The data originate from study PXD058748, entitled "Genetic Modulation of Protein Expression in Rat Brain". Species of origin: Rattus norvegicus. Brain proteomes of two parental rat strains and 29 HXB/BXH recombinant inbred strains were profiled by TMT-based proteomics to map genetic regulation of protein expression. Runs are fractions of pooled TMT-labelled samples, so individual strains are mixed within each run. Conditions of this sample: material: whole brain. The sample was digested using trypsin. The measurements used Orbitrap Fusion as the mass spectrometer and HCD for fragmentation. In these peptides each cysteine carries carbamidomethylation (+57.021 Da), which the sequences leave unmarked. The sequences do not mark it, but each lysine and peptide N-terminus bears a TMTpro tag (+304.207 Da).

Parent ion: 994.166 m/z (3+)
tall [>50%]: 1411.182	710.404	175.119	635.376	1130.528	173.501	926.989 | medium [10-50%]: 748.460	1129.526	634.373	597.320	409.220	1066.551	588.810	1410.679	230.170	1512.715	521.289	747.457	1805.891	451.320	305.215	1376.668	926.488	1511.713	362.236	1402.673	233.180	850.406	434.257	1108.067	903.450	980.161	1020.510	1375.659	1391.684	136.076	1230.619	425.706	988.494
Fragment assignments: 175.12 = y1, 1130.53 = y9 iso1, 1129.53 = y9, 409.22 = y3, 588.81 = b9(2+), 1512.72 = y13 iso1, 305.22 = intact tag, 926.49 = b16(2+), 1511.71 = y13, 362.24 = b1, 850.41 = b6, 1020.51 = b8, 136.08 = Y immonium, 988.49 = p-NH3(3+)
Match: GCGAAEAVRPPVPAVDFTNTQEAYR
Probability: 90%
Elemental formula: C123[13C]7H203N35[15N]2O41S | Theoretical neutral mass: 2979.4833 Da | Explained intensity: 33% | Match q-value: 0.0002 | Organism: Rattus norvegicus